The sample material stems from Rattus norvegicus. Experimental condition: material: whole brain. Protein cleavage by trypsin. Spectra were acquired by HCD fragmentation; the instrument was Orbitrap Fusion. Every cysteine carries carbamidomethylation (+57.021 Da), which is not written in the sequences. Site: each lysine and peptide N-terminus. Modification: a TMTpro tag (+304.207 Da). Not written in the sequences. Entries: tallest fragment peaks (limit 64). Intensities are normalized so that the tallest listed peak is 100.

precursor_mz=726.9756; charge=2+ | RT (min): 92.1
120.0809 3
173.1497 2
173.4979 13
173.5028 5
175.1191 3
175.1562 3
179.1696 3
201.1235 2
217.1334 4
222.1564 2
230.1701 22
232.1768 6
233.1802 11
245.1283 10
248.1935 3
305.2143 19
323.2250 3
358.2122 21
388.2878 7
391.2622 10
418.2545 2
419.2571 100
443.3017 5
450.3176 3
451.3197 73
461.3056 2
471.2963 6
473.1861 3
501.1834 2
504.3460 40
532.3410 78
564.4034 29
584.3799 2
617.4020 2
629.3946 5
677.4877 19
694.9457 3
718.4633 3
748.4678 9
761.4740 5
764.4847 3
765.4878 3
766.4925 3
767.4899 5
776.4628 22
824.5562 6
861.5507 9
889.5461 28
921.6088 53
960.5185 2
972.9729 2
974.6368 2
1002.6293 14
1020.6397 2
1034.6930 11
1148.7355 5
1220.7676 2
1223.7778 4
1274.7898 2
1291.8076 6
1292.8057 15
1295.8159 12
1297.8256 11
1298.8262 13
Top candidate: NLPFLIK
P(correct): 25%
Not ruled out: NIPFLLK 25%; NLPFLLK 25%; NLPFILK 25%
The I/L forms fit the peaks equally well.
Neutral mass: 1451.937 Da
Peak labels under the best match: 120.0809 = immonium F, 217.1334 = internal-PF-CO, 245.1283 = internal-PF, 305.2143 = tag ion, 358.2122 = internal-LPF, 391.2622 = a1, 419.2571 = b1, 451.3197 = y1, 461.3056 = y5++, 471.2963 = internal-LPFL, 504.3460 = a2, 532.3410 = b2, 564.4034 = y2, 629.3946 = b3, 677.4877 = y3, 718.4633 = precursor-NH3++, 748.4678 = a4, 776.4628 = b4, 824.5562 = y4, 861.5507 = a5, 889.5461 = b5, 921.6088 = y5, 974.6368 = a6, 1002.6293 = b6, 1034.6930 = y6